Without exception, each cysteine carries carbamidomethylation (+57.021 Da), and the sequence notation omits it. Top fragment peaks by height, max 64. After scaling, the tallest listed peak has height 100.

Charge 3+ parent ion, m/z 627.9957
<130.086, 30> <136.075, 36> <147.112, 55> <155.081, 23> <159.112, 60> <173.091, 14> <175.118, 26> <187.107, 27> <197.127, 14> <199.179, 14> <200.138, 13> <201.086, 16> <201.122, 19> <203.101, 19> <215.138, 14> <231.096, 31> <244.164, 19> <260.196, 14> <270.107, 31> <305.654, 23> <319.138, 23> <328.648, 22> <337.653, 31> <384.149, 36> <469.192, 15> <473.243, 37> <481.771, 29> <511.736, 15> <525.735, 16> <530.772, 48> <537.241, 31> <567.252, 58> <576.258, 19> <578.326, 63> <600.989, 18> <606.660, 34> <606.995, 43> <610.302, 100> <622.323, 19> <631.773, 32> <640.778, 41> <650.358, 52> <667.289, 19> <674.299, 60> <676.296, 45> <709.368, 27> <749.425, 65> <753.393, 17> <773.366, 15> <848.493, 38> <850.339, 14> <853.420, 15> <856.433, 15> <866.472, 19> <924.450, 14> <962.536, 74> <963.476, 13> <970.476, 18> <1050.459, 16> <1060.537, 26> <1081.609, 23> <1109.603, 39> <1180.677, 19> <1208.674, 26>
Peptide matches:
  APIRPDVVNFVHTNM[+15.9949]R - 99%
Chemical formula: C82H132N26O23S | Calculated mass: 1880.9679 Da | Error: -1.4 ppm | Protein match: Ribosomal protein L4 (RPL4, A0A671VF19) | Protein positions: 30-45 | Protein's organism: Sparus aurata | Measured neutral mass: 1880.965 Da | Residues the ladder does not order: A1-D6, T13-M15
Peaks accounted for: 175.118 y1; 305.654 y5-CH4SO²⁺; 328.648 y5-H2O²⁺; 337.653 y5²⁺; 473.243 y4-CH4SO; 481.771 b9²⁺; 537.241 y4; 606.660 precursor-CH4SO³⁺; 606.995 precursor-CH4SO³⁺+i; 610.302 y5-CH4SO; 622.323 precursor-NH3³⁺; 650.358 b6; 674.299 y5; 709.368 y6-CH4SO; 749.425 b7; 773.366 y6; 848.493 b8; 856.433 y7-CH4SO; 962.536 b9; 970.476 y8-CH4SO; 1081.609 a10; 1109.603 b10; 1180.677 a11; 1208.674 b11

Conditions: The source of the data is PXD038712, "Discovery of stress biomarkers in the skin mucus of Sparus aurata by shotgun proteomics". Material from Sparus aurata was analysed. Recorded for this sample: material: skin mucus; treatment: repeated net-handling. The proteins underwent trypsin digestion. Analysis was carried out on Q Exactive.